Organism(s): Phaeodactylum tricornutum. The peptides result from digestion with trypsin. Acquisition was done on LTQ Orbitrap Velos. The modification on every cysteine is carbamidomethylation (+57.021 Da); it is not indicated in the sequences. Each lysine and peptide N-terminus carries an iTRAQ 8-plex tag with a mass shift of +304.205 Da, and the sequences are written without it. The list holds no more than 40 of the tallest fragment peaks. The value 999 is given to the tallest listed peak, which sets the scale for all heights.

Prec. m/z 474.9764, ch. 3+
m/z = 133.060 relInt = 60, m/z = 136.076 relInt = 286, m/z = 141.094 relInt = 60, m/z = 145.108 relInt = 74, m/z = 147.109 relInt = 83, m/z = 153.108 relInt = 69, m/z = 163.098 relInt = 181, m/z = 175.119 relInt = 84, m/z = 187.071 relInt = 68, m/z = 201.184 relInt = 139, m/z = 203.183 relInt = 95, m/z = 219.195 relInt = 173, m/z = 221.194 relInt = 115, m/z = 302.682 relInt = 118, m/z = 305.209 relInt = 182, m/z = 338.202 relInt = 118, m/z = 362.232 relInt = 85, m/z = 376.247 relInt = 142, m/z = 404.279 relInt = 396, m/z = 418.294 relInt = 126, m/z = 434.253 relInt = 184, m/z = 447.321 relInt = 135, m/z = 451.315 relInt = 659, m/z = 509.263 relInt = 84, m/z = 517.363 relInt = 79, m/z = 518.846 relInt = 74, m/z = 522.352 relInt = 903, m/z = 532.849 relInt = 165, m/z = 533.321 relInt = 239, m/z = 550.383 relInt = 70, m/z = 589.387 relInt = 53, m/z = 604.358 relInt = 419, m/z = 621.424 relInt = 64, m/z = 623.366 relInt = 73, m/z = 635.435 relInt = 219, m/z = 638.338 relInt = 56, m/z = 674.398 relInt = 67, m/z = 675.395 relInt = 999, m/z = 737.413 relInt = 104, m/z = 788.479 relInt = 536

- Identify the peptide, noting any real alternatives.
  EVAALIAK
Match confidence: 0.99

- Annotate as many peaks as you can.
  675.40 b4 | 522.35 y2 | 451.32 y1 | 788.48 b5 | 604.36 b3 | 533.32 b2 | 635.44 y3 | 434.25 b1 | 305.21 cleaved tag

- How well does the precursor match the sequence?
  With a calculated m/z of 474.9762, the error comes to +0.5 ppm.

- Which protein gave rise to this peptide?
  Nuclear pore protein (PHATRDRAFT_47393, B7G383), residues 574 to 581.

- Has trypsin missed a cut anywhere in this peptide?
  No missed sites.